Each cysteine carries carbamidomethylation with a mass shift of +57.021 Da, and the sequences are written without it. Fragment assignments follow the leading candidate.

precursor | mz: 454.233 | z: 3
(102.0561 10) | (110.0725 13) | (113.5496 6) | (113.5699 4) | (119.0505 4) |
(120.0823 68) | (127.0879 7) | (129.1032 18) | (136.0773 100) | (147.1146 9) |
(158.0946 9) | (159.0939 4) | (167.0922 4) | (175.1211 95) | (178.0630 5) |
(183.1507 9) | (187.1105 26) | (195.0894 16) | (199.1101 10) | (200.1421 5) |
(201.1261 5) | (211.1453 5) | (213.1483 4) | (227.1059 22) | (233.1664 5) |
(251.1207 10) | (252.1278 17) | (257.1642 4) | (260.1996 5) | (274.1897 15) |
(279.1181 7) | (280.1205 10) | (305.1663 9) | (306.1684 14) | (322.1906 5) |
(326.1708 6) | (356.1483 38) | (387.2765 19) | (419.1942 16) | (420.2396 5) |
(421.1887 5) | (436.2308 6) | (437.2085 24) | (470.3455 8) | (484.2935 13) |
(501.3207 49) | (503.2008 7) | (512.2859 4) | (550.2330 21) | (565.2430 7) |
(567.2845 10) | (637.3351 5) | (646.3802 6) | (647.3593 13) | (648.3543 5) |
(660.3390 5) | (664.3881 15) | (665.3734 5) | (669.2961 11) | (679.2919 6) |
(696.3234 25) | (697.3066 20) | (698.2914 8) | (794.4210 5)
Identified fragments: y1+ = 175.1211 | y2+ = 274.1897 | y3+ = 387.2765 | y4+ = 501.3207 | y5+ = 664.3881 | b2+ = 195.0894 | b4+ = 421.1887 | b5+ = 550.2330 | b6+ = 697.3066 | y1-NH3+ = 158.0946 | y2-NH3+ = 257.1642 | y4-NH3+ = 484.2935 | y5-NH3+ = 647.3593 | b6-H2O+ = 679.2919 | a2+ = 167.0922 | internal PE-CO = 199.1101 | internal PE = 227.1059 | internal PEE = 356.1483 | Imm-E = 102.0561 | Imm-H = 110.0725 | Imm-F = 120.0823 | Imm-Y = 136.0773
Call: GHPEEFYNLVR (99%)
PTMs: none | Calculated monoisotopic mass: 1359.6571 Da | Cleavages seen: 8 of 10 | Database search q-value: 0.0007 | Protein: Squalene synthase (FDFT1, P37268) | Order taken from the database: G1-H2, P3-E4

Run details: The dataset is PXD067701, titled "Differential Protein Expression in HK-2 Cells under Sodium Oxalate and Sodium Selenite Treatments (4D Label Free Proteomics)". Derived from Homo sapiens. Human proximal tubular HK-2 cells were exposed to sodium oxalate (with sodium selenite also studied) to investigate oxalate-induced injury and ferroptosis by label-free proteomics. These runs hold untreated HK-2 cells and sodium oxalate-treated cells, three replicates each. The sample: strain: HK-2; material: cells. The digestion used trypsin. Run on Q Exactive, fragmented with HCD.